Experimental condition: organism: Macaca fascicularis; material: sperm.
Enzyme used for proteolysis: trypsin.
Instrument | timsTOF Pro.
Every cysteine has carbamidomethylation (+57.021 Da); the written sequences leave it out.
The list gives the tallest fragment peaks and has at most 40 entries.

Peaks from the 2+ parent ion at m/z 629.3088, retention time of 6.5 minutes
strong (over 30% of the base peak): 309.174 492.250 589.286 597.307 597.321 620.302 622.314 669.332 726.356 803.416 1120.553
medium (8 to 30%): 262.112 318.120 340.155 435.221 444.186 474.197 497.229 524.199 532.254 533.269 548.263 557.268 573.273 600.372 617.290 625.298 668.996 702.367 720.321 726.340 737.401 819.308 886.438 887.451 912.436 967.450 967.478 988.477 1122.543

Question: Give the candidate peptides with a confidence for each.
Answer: HGLM(ox)TLGPSGSGK (secure)

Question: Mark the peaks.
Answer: 435.221 (y5); 589.286 (y7); 702.367 (y8); 803.416 (y9); 1120.553 (y12); 669.332 (b6); 726.356 (b7); 967.450 (b10); 492.250 (b5-CH4SO); 597.307 (precursor-CH4SO^2); 620.302 (precursor-H2O^2)

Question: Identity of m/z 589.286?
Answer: Assignment for m/z 589.286: y7, i.e. the last 7 residues (GPSGSGK), charge 1+.

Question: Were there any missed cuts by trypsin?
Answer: No.

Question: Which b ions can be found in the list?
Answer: b6, b7 and b10.